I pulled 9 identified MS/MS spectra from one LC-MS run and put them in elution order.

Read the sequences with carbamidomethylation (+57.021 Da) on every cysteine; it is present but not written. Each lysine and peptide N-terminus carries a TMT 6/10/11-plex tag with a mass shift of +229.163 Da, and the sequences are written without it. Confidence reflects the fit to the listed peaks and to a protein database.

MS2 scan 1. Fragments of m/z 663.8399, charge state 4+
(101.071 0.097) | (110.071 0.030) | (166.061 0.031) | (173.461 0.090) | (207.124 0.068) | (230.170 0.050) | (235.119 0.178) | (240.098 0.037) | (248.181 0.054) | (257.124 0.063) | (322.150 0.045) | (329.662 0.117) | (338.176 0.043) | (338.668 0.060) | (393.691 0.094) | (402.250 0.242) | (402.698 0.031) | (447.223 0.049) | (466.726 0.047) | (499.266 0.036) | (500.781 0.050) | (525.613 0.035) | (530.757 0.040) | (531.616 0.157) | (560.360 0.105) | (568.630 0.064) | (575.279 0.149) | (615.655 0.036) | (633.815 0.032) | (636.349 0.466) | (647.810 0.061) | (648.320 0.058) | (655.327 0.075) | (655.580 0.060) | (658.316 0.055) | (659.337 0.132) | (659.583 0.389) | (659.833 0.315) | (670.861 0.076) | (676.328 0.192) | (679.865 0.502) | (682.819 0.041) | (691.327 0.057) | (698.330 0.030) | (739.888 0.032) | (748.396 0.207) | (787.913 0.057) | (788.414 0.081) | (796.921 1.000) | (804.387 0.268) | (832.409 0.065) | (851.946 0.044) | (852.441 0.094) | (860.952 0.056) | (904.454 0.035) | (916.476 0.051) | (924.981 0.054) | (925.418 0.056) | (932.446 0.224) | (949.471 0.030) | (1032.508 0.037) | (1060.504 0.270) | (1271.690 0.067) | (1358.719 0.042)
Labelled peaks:
560.360,y3
402.250,y5²⁺
1271.690,y9
636.349,y9²⁺
1358.719,y10
679.865,y10²⁺
748.396,y11²⁺
499.266,y11³⁺
796.921,y12²⁺
531.616,y12³⁺
860.952,y13²⁺
924.981,y14²⁺
447.223,b2
575.279,b3
676.328,b4
804.387,b5
932.446,b6
1060.504,b7
647.810,b9²⁺
691.327,b10²⁺
925.418,b14²⁺
698.330,b16³⁺
670.861,y10-H2O²⁺
739.888,y11-NH3²⁺
787.913,y12-H2O²⁺
788.414,y12-NH3²⁺
851.946,y13-H2O²⁺
852.441,y13-NH3²⁺
658.316,b4-H2O
682.819,b10-NH3²⁺
904.454,a6
1032.508,a7
659.337,parent-H2O⁴⁺
659.583,parent-NH3⁴⁺
207.124,internal PH-CO
235.119,internal PH
257.124,internal QQ
322.150,internal PHS
101.071,imm Q
110.071,imm H
230.170,intact tag
659.833,parent-NH3⁴⁺ 13C
Suggested sequence: GCQTQQQPHSPQNESRPSK (very strong, 99%)
Formula: C103[13C]8H180N34[15N]2O37S

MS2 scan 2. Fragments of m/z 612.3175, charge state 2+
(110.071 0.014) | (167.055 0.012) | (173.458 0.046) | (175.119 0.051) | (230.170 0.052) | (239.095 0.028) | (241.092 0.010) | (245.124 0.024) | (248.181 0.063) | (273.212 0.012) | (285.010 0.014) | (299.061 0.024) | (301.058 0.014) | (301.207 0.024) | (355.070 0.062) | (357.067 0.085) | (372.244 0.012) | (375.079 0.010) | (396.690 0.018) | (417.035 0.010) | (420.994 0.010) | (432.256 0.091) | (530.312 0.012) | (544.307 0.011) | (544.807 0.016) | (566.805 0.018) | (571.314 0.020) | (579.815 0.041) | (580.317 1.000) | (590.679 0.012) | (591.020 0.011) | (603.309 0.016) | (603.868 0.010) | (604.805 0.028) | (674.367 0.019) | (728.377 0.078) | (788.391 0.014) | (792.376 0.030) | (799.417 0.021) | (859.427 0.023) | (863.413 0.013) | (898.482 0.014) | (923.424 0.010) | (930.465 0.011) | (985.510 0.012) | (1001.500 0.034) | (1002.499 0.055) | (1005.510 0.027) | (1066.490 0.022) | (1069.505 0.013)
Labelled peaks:
175.119,y1
432.256,y4
923.424,y9
301.207,b1
372.244,b2
530.312,b4
792.376,b6
863.413,b7
245.124,y2-NH3
788.391,y8-CH4SO
859.427,y9-CH4SO
728.377,b6-CH4SO
799.417,b7-CH4SO
898.482,b8-CH4SO
985.510,b9-CH4SO
273.212,a1
580.317,parent-CH4SO²⁺
603.309,parent-H2O²⁺
230.170,intact tag
Suggested sequence: AASAM[Oxidation]DAVSR (strong, 90%)
Formula: C46[13C]4H87N14[15N]O18S

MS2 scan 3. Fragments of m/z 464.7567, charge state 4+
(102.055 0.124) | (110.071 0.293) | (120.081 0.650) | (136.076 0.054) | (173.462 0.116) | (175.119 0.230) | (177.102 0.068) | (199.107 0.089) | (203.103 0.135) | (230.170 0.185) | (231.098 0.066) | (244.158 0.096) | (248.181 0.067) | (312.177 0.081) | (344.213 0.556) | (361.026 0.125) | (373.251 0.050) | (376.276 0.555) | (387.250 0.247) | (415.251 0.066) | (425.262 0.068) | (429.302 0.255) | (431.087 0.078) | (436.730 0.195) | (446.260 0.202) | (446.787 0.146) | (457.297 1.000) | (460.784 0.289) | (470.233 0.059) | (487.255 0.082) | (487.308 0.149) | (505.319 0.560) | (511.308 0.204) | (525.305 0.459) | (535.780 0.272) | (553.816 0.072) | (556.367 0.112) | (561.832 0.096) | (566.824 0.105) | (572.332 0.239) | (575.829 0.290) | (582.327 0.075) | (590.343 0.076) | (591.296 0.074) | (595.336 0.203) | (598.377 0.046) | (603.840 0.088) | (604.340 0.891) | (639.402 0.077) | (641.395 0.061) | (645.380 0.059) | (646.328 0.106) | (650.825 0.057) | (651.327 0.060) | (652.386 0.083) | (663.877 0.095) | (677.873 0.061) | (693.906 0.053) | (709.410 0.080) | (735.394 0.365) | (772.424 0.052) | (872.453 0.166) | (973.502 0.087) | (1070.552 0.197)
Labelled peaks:
175.119,y1
312.177,y2
425.262,y3
572.332,y4
735.394,y5
872.453,y6
436.730,y6²⁺
973.502,y7
487.255,y7²⁺
1070.552,y8
535.780,y8²⁺
650.825,y10²⁺
344.213,b1
457.297,b2
556.367,b3
591.296,y9-H2O²⁺
639.402,b4-H2O
429.302,a2
199.107,internal PT
203.103,internal TE-CO
231.098,internal TE
102.055,imm E
110.071,imm H
120.081,imm F
136.076,imm Y
230.170,intact tag
651.327,y10²⁺ 13C
Suggested sequence: NLVTEPTHYFIHR (very strong, 99%)
Formula: C83[13C]4H131N22[15N]O22

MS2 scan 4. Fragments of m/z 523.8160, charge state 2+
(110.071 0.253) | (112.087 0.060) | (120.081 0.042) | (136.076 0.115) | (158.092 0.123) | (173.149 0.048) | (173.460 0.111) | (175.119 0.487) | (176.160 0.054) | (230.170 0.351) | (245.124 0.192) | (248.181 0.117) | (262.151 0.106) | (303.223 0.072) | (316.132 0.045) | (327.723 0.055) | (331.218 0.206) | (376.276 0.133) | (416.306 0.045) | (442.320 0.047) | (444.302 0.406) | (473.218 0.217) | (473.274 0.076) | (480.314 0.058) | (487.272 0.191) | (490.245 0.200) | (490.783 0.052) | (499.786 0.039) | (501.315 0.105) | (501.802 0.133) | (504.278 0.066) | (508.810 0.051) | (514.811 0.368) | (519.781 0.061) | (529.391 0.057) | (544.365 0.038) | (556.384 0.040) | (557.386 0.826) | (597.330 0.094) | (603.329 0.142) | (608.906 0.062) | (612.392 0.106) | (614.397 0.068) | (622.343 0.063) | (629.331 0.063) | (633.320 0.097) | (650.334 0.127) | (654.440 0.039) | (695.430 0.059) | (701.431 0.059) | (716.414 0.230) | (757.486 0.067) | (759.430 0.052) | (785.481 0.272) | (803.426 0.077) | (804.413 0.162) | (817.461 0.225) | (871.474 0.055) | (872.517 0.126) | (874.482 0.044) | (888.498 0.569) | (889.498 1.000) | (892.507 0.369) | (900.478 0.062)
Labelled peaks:
175.119,y1
262.151,y2
490.245,y4
603.329,y5
716.414,y6
331.218,b1
444.302,b2
557.386,b3
654.440,b4
785.481,b5
872.517,b6
158.092,y1-NH3
245.124,y2-NH3
473.218,y4-NH3
303.223,a1
416.306,a2
529.391,a3
757.486,a5
514.811,parent-H2O²⁺
316.132,internal PMS
112.087,imm R-NH3
230.170,intact tag
Suggested sequence: TILPMSR (very strong, 99%)
Formula: C43[13C]4H84N11[15N]O12S
Probable second peptide in the scan: TLPAM[Oxidation]HFVDHSLQVVR (4+, m/z 524.54): y4 501.315, b4 612.392, y5 614.397, y6 701.431, b5 759.430

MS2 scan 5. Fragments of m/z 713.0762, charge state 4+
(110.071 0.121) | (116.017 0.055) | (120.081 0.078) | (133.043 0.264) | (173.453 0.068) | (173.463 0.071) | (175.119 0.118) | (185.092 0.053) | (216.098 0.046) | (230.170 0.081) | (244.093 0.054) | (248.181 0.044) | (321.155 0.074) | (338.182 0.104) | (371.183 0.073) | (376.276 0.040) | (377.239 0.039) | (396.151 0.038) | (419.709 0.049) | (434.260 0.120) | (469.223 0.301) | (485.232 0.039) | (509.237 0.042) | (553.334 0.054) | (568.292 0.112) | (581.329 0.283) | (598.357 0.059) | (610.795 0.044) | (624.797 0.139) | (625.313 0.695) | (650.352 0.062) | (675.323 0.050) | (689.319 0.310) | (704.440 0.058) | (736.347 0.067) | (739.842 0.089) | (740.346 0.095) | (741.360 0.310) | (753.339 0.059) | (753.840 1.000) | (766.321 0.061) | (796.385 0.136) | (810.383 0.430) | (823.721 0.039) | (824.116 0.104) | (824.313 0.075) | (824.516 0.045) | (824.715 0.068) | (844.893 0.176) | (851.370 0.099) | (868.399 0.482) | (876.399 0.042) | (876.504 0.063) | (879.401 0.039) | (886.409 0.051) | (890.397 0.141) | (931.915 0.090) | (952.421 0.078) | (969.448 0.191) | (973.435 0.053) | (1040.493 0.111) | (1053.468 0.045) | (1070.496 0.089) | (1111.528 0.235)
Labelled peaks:
175.119,y1
338.182,y2
469.223,y3
568.292,y4
625.313,y5
868.399,y7
485.232,y8²⁺
1070.496,y9
377.239,b1
434.260,b2
581.329,b3
741.360,b4
969.448,b6
1040.493,b7
1111.528,b8
624.797,b9²⁺
689.319,b10²⁺
753.840,b11²⁺
810.383,b12²⁺
890.397,b13²⁺
321.155,y2-NH3
736.347,y6-H2O
851.370,y7-NH3
952.421,y8-NH3
1053.468,y9-NH3
931.915,b14-H2O²⁺
553.334,a3
216.098,internal TN
244.093,internal NE
396.151,internal HEE
509.237,internal HEEI
110.071,imm H
120.081,imm F
133.043,imm C(cam)
230.170,intact tag
Suggested sequence: FGFCPMAAHEEICTTNEGVMYR (very strong, 99%)
Formula: C120[13C]4H186N31[15N]O37S4

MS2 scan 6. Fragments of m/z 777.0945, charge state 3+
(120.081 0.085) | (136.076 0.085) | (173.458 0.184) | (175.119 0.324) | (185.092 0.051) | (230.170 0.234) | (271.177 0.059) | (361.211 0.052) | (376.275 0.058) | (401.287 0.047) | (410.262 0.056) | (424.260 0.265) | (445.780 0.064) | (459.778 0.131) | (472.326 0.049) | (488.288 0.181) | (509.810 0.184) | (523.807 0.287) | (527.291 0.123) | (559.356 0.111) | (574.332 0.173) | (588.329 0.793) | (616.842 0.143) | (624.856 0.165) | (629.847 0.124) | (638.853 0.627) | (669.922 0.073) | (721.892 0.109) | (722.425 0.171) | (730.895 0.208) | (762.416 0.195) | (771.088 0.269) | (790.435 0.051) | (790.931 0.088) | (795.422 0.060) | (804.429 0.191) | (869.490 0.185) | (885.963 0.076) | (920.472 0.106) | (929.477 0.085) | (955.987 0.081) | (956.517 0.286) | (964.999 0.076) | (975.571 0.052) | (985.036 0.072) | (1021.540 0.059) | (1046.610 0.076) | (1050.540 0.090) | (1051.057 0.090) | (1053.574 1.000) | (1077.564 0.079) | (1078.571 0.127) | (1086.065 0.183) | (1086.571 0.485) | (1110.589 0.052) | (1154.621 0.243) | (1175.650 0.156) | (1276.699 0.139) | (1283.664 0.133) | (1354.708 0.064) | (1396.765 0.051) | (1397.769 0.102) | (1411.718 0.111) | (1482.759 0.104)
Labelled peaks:
175.119,y1
401.287,y3
472.326,y4
559.356,y5
722.425,y6
869.490,y7
956.517,y8
1053.574,y9
527.291,y9²⁺
1154.621,y10
1283.664,y11
1354.708,y12
1411.718,y13
1482.759,y14
985.036,y16²⁺
361.211,b1
424.260,b3²⁺
459.778,b4²⁺
975.571,b5
488.288,b5²⁺
1046.610,b6
523.807,b6²⁺
1175.650,b7
588.329,b7²⁺
1276.699,b8
638.853,b8²⁺
730.895,b10²⁺
804.429,b11²⁺
885.963,b12²⁺
929.477,b13²⁺
964.999,b14²⁺
1021.540,b15²⁺
271.177,y2-NH3
629.847,b8-H2O²⁺
721.892,b10-H2O²⁺
795.422,b11-H2O²⁺
920.472,b13-H2O²⁺
955.987,b14-H2O²⁺
771.088,parent-H2O³⁺
185.092,internal PS
120.081,imm F
136.076,imm Y
230.170,intact tag
Suggested sequence: MKEAGAETPSFYSALLR (very strong, 99%)
Formula: C99[13C]8H171N23[15N]2O30S

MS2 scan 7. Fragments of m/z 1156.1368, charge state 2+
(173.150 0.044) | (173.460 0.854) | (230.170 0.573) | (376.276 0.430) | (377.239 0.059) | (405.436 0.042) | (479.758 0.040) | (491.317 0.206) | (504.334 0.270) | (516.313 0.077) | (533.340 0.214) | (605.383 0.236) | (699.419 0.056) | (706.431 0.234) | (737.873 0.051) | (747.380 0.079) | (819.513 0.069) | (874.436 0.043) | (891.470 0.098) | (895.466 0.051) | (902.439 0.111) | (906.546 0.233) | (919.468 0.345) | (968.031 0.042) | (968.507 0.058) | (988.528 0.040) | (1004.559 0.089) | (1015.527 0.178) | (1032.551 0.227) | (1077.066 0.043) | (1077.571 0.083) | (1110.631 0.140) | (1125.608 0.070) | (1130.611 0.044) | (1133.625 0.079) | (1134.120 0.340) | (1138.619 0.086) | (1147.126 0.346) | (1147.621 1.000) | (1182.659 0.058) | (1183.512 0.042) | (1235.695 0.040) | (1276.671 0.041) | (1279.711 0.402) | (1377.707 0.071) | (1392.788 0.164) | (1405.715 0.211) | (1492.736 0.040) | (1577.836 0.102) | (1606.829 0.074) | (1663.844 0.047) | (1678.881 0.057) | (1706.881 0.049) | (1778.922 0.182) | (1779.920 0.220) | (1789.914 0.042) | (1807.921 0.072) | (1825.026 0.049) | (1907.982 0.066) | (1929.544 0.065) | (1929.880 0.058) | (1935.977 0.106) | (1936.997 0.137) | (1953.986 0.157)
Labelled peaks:
376.276,y1
504.334,y2
605.383,y3
706.431,y4
819.513,y5
906.546,y6
1182.659,y8
1279.711,y9
1392.788,y10
1778.922,y13
377.239,b1
533.340,b2
919.468,b5
1032.551,b6
1276.671,b8
1405.715,b9
1492.736,b10
1706.881,b12
1807.921,b13
1935.977,b14
1663.844,y12-H2O
516.313,b2-NH3
902.439,b5-NH3
1015.527,b6-NH3
737.873,b10-H2O²⁺
1789.914,b13-H2O
895.466,b13-H2O²⁺
891.470,a5
1004.559,a6
1678.881,a12
1779.920,a13
1907.982,a14
1147.126,parent-H2O²⁺
1147.621,parent-NH3²⁺
230.170,intact tag
1936.997,b14 13C
Suggested sequence: FRPCEIPFESLTTQK (very strong, 99%)
Formula: C99[13C]8H169N23[15N]2O29S

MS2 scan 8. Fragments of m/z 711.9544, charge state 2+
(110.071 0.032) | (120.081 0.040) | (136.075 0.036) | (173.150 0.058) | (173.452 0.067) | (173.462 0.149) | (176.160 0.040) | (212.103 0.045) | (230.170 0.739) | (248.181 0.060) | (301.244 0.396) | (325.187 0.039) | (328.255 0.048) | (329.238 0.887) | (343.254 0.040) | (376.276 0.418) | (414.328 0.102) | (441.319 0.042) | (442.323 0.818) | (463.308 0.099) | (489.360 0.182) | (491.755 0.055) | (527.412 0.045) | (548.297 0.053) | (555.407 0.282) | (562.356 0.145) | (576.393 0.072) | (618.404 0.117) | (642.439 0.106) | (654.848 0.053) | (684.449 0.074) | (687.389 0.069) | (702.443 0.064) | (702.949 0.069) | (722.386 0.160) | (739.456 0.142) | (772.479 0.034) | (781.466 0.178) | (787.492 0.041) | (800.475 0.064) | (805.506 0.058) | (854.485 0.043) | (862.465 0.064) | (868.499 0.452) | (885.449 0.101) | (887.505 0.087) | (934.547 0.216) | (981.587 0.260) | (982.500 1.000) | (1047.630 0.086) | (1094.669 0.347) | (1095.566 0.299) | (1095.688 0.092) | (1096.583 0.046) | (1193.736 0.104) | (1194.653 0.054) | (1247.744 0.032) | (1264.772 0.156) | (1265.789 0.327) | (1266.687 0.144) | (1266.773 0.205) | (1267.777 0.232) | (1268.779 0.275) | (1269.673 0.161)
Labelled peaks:
376.276,y1
489.360,y2
618.404,y3
781.466,y4
868.499,y5
981.587,y6
1094.669,y7
329.238,b1
442.323,b2
555.407,b3
642.439,b4
805.506,b5
934.547,b6
1047.630,b7
787.492,b5-H2O
301.244,a1
414.328,a2
527.412,a3
702.949,parent-H2O²⁺
136.075,imm Y
230.170,intact tag
Suggested sequence: VLISYELK (very strong, 99%)
Formula: C62[13C]8H117N11[15N]2O17
Probable second peptide in the scan: VLPYCWK (2+, m/z 712.41): y2 562.356, b4 702.443, y3 722.386, b5 862.465, y4 885.449, y5 982.500

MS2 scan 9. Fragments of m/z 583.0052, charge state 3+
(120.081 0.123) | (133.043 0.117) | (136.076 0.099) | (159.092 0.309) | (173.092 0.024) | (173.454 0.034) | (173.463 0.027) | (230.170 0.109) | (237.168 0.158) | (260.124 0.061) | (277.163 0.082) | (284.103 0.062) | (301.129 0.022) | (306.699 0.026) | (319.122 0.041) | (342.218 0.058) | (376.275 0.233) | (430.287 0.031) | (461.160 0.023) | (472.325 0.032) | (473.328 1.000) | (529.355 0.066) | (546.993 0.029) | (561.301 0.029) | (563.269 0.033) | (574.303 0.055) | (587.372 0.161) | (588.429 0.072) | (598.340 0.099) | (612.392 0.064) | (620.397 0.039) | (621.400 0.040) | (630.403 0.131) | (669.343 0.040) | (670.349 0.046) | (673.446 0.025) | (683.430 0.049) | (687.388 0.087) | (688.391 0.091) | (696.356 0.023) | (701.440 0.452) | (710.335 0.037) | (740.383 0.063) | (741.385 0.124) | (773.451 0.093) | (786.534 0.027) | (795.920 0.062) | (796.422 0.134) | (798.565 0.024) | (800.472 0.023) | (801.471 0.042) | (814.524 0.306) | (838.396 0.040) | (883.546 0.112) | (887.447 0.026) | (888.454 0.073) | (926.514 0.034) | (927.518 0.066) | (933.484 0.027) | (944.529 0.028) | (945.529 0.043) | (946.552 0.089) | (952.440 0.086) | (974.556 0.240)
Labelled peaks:
376.275,y1
473.328,y2
237.168,y2²⁺
587.372,y3
773.451,y4
933.484,y5
430.287,b2
529.355,b3
630.403,b4
701.440,b5
814.524,b6
974.556,b7
612.392,b4-H2O
683.430,b5-H2O
673.446,a5
786.534,a6
173.092,internal TA
301.129,internal WN
461.160,internal CWN
133.043,imm C(cam)
159.092,imm W
230.170,intact tag
Suggested sequence: LSVTALCWNPK (very strong, 99%)
Formula: C74[13C]8H133N17[15N]2O20S

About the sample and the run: The specimen is from Homo sapiens. The sample: material: sperm from semen; clinical group: normal. Enzymatic digestion was performed using trypsin. Acquisition: HCD on Orbitrap Fusion.